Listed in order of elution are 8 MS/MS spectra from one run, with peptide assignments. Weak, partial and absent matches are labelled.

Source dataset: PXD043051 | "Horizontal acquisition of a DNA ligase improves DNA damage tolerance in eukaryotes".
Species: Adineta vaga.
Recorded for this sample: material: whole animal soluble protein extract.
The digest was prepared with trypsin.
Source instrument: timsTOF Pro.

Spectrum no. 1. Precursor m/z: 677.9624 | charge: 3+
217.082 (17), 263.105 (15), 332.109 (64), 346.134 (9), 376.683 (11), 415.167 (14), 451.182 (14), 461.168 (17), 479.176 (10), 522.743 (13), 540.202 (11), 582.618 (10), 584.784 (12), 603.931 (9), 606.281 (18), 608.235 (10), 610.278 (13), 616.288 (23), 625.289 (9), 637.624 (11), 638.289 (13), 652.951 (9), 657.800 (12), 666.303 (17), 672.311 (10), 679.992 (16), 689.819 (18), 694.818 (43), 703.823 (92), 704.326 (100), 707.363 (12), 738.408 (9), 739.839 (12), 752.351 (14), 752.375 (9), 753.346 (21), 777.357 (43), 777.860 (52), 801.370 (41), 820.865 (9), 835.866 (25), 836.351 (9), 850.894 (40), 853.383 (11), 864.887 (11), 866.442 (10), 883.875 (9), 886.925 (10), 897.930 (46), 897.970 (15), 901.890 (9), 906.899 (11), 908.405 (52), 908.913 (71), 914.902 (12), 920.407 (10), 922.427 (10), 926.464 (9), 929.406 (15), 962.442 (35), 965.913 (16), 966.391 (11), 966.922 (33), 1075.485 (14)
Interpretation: TDDFFPYAHHPHGFWTG, 99%
Error: -2.3 ppm
Matched intensity: 55%
Annotation:
217.082 17 b2
263.105 15 int(DF)
332.109 64 b3
346.134 9 ?
376.683 11 ?
415.167 14 ?
451.182 14 a4
461.168 17 b4-H2O
479.176 10 b4
522.743 13 ?
540.202 11 ?
582.618 10 ?
584.784 12 ?
603.931 9 ?
606.281 18 int(PYAHH)
608.235 10 b5-H2O
610.278 13 ?
616.288 23 ?
625.289 9 int(PHGFW)
637.624 11 ?
638.289 13 ?
652.951 9 ?
657.800 12 ?
666.303 17 ?
672.311 10 ?
679.992 16 ?
689.819 18 ?
694.818 43 y12-H2O²⁺
703.823 92 y12²⁺
704.326 100 y12²⁺ iso1
707.363 12 ?
738.408 9 ?
739.839 12 ?
752.351 14 ?
752.375 9 ?
753.346 21 ?
777.357 43 y13²⁺
777.860 52 y13²⁺ iso1
801.370 41 y7
820.865 9 ?
835.866 25 ?
836.351 9 ?
850.894 40 y14²⁺
853.383 11 ?
864.887 11 ?
866.442 10 ?
883.875 9 ?
886.925 10 ?
897.930 46 ?
897.970 15 ?
901.890 9 ?
906.899 11 ?
908.405 52 y15²⁺
908.913 71 y15²⁺ iso1
914.902 12 ?
920.407 10 ?
922.427 10 ?
926.464 9 ?
929.406 15 ?
962.442 35 ?
965.913 16 y16²⁺
966.391 11 ?
966.922 33 ?
1075.485 14 y9

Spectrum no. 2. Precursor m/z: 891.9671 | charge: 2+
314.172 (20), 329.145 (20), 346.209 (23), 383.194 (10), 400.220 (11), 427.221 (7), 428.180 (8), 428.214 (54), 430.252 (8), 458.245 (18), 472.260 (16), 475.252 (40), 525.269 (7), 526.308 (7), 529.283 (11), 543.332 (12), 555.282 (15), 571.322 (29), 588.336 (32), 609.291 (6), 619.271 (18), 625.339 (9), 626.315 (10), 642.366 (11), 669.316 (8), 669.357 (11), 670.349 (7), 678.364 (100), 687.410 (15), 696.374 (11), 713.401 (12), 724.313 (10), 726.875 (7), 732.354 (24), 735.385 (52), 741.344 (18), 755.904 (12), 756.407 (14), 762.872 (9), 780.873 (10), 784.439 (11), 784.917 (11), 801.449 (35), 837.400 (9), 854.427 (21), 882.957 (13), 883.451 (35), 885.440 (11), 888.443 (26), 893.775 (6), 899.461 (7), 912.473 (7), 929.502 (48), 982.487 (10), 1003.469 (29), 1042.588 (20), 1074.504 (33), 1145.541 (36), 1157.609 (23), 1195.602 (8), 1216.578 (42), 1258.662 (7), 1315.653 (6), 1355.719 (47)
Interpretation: no confident match

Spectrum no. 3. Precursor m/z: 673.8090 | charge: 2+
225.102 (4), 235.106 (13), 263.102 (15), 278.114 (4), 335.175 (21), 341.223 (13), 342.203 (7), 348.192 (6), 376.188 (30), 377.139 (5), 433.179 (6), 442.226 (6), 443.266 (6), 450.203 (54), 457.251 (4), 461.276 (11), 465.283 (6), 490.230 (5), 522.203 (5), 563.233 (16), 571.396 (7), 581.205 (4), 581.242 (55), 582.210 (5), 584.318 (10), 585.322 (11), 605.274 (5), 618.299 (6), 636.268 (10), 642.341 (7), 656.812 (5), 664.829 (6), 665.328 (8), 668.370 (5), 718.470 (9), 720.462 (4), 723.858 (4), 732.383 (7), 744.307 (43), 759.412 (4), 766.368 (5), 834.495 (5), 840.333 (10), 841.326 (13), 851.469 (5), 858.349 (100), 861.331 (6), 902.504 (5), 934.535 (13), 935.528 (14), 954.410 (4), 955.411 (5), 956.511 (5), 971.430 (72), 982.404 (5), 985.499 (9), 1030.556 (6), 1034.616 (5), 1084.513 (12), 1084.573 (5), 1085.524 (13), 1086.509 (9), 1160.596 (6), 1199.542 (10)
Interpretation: FDIINYMN(+0.98)GMK, 99%
Error: -0.9 ppm
Matched intensity: 61%
Annotation:
225.102 4 ?
235.106 13 a2
263.102 15 b2
278.114 4 int(NY)
335.175 21 y3
341.223 13 ?
342.203 7 int(DII)
348.192 6 a3
376.188 30 b3
377.139 5 ?
433.179 6 y4-NH3
442.226 6 ?
443.266 6 ?
450.203 54 y4
457.251 4 ?
461.276 11 ?
465.283 6 ?
490.230 5 ?
522.203 5 ?
563.233 16 ?
571.396 7 ?
581.205 4 ?
581.242 55 y5
582.210 5 ?
584.318 10 ?
585.322 11 ?
605.274 5 ?
618.299 6 ?
636.268 10 ?
642.341 7 ?
656.812 5 ?
664.829 6 ?
665.328 8 ?
668.370 5 ?
718.470 9 ?
720.462 4 ?
723.858 4 ?
732.383 7 ?
744.307 43 y6
759.412 4 ?
766.368 5 b6
834.495 5 ?
840.333 10 ?
841.326 13 y7-NH3
851.469 5 ?
858.349 100 y7
861.331 6 ?
902.504 5 ?
934.535 13 ?
935.528 14 ?
954.410 4 y8-NH3
955.411 5 y8-NH3 iso1
956.511 5 ?
971.430 72 y8
982.404 5 ?
985.499 9 ?
1030.556 6 ?
1034.616 5 ?
1084.513 12 y9
1084.573 5 ?
1085.524 13 y9 iso1
1086.509 9 ?
1160.596 6 ?
1199.542 10 y10

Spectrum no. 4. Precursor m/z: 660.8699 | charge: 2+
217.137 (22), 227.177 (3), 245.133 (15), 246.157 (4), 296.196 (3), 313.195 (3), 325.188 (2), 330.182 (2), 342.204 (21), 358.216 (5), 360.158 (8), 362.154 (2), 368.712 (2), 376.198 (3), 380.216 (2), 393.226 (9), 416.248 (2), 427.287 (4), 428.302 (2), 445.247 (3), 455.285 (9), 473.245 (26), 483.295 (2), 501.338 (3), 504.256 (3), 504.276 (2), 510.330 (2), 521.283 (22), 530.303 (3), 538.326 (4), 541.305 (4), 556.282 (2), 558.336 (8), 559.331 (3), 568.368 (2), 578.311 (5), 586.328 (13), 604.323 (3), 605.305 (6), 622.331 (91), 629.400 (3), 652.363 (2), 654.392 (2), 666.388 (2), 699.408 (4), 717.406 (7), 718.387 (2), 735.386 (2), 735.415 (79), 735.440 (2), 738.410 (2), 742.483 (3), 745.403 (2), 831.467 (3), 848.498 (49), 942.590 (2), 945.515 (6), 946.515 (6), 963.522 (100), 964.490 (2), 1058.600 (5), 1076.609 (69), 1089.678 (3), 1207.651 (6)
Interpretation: none found

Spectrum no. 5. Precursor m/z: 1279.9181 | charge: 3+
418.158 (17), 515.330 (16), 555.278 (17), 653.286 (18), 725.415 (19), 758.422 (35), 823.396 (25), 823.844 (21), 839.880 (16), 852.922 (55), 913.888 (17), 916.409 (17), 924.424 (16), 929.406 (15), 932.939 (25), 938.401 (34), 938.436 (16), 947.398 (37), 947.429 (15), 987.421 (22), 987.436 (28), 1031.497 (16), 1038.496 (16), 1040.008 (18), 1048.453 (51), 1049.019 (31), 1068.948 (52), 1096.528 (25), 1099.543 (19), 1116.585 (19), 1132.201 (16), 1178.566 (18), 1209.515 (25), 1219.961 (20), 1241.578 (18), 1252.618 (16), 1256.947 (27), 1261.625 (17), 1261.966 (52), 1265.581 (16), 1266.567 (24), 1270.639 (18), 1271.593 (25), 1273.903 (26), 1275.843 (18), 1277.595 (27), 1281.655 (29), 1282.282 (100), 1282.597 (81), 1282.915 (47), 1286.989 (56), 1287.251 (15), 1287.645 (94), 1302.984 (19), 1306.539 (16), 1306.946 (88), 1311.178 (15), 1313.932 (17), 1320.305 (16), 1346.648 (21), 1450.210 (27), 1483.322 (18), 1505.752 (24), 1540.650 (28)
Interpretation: TGHDIEAVDFETSEDVEVC(+57.02)PTFD(+57.02)AMNLNENLLR, 35%; else none of these, 65%
Annotation:
418.158 17 ?
515.330 16 y4
555.278 17 ?
653.286 18 b6
725.415 19 ?
758.422 35 y6
823.396 25 b8
823.844 21 b15²⁺
839.880 16 ?
852.922 55 y14²⁺
913.888 17 ?
916.409 17 ?
924.424 16 y15-NH3²⁺
929.406 15 ?
932.939 25 y15²⁺
938.401 34 ?
938.436 16 ?
947.398 37 ?
947.429 15 ?
987.421 22 ?
987.436 28 b18²⁺
1031.497 16 ?
1038.496 16 ?
1040.008 18 ?
1048.453 51 ?
1049.019 31 ?
1068.948 52 ?
1096.528 25 y18²⁺
1099.543 19 ?
1116.585 19 y9
1132.201 16 ?
1178.566 18 ?
1209.515 25 ?
1219.961 20 ?
1241.578 18 ?
1252.618 16 ?
1256.947 27 ?
1261.625 17 ?
1261.966 52 ?
1265.581 16 ?
1266.567 24 ?
1270.639 18 ?
1271.593 25 ?
1273.903 26 p-H2O³⁺
1275.843 18 ?
1277.595 27 ?
1281.655 29 ?
1282.282 100 ?
1282.597 81 ?
1282.915 47 ?
1286.989 56 ?
1287.251 15 ?
1287.645 94 ?
1302.984 19 ?
1306.539 16 ?
1306.946 88 ?
1311.178 15 ?
1313.932 17 ?
1320.305 16 ?
1346.648 21 ?
1450.210 27 ?
1483.322 18 ?
1505.752 24 ?
1540.650 28 b27²⁺

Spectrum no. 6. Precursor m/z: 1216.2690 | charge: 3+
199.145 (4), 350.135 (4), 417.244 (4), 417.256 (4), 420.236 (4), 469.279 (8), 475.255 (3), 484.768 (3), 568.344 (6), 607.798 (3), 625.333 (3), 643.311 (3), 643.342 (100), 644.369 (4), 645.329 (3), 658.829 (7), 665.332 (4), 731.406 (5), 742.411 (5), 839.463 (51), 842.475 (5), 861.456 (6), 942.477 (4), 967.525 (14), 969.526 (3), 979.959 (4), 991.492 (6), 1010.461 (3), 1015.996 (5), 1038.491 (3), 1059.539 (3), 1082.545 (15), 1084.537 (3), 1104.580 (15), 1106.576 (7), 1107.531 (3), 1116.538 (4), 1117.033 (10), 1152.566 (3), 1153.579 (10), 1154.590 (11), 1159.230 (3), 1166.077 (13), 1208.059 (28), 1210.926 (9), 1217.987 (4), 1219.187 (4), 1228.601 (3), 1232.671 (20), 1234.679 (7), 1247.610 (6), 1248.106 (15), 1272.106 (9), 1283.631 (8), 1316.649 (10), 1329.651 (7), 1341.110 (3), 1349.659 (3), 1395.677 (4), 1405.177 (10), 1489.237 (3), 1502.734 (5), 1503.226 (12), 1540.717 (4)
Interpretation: VLQQVYEMLKPGGEFYFSDVYADRS(-18.01)VPEELR, 35%; else VLQQVYEMLKPGGEFYFSDVYAD(-18.01)RSVPEELR, 5%; else none of these, 60%
The doubt is over which residue is modified.
Annotation, taking the likeliest candidate:
199.145 4 ?
350.135 4 int(FSD)
417.244 4 y3
417.256 4 ?
420.236 4 ?
469.279 8 b4
475.255 3 y8-H2O²⁺
484.768 3 ?
568.344 6 b5
607.798 3 ?
625.333 3 y5-H2O
643.311 3 ?
643.342 100 y5
644.369 4 ?
645.329 3 ?
658.829 7 y11²⁺
665.332 4 ?
731.406 5 b6
742.411 5 y6
839.463 51 ?
842.475 5 ?
861.456 6 ?
942.477 4 ?
967.525 14 y8
969.526 3 ?
979.959 4 ?
991.492 6 b8
1010.461 3 ?
1015.996 5 ?
1038.491 3 ?
1059.539 3 ?
1082.545 15 y9
1084.537 3 ?
1104.580 15 b9
1106.576 7 ?
1107.531 3 b19-H2O²⁺
1116.538 4 b19²⁺
1117.033 10 ?
1152.566 3 ?
1153.579 10 y10
1154.590 11 y10 iso1
1159.230 3 ?
1166.077 13 b20²⁺
1208.059 28 y21²⁺
1210.926 9 ?
1217.987 4 ?
1219.187 4 ?
1228.601 3 ?
1232.671 20 b10
1234.679 7 ?
1247.610 6 b21²⁺
1248.106 15 b21²⁺ iso1
1272.106 9 y22²⁺
1283.631 8 ?
1316.649 10 y11
1329.651 7 ?
1341.110 3 ?
1349.659 3 ?
1395.677 4 ?
1405.177 10 ?
1489.237 3 ?
1502.734 5 b26²⁺
1503.226 12 b26²⁺ iso1
1540.717 4 ?

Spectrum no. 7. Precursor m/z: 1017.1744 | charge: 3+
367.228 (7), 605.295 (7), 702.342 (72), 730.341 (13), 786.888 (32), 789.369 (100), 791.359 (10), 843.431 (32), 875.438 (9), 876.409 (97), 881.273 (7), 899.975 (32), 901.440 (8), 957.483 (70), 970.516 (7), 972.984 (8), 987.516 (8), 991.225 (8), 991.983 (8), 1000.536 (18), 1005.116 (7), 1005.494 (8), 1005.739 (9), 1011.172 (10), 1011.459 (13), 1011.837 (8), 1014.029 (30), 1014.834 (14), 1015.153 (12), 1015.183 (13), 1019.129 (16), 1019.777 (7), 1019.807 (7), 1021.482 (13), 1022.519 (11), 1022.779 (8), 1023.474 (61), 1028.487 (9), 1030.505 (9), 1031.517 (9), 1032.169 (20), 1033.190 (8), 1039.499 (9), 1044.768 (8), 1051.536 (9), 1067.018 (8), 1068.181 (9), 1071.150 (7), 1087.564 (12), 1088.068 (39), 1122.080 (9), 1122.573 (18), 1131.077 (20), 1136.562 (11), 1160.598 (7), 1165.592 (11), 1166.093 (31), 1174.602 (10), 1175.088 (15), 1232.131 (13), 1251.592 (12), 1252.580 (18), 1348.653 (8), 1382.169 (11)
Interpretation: none found

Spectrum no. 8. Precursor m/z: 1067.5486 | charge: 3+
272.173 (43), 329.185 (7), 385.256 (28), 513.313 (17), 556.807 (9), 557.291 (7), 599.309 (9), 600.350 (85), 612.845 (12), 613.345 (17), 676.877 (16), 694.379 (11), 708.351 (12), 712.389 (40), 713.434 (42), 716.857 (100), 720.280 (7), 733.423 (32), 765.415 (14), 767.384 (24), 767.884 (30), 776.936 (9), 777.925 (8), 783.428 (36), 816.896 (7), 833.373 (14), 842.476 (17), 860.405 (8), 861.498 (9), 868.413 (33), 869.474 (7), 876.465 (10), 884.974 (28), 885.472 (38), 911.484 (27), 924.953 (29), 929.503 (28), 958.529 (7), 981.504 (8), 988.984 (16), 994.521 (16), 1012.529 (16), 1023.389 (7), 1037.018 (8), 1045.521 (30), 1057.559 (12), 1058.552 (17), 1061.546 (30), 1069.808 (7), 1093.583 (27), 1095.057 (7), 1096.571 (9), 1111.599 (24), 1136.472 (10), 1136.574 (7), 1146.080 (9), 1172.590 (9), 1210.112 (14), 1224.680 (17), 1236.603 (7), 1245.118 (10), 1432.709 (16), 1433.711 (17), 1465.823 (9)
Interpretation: no confident match